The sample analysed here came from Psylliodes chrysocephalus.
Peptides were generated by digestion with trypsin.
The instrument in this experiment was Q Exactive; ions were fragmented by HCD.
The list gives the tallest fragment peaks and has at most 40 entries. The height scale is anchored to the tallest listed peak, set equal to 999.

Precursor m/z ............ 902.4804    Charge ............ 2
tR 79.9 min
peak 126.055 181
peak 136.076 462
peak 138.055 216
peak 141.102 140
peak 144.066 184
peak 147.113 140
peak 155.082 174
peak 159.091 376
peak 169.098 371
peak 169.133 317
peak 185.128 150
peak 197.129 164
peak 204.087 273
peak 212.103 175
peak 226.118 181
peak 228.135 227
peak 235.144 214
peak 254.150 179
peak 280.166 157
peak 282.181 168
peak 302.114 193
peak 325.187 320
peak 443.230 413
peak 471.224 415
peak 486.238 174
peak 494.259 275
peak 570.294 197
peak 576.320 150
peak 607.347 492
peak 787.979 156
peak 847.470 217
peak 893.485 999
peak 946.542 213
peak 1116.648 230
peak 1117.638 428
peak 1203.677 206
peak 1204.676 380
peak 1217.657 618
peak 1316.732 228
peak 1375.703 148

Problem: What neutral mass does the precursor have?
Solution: The calculation (m/z − 1.00728) × 2 returns 1802.946 Da.

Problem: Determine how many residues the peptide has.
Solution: 17 residues.

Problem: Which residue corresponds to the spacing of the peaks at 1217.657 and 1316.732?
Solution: Subtraction gives 99.075, which matches the residue mass of valine (V) (99.068).

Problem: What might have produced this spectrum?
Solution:
1. QPVYVGDVVTGIMNAIK [good]

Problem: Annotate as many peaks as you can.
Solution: 136.076 Imm-Y, 147.113 y1, 226.118 b2, 325.187 b3, 471.224 b4-NH3, 570.294 b5-NH3, 576.320 y5, 847.470 y8, 893.485 prec-H2O++, 946.542 y9, 1217.657 y12, 1316.732 y13

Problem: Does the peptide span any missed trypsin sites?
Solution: Missed sites: 0.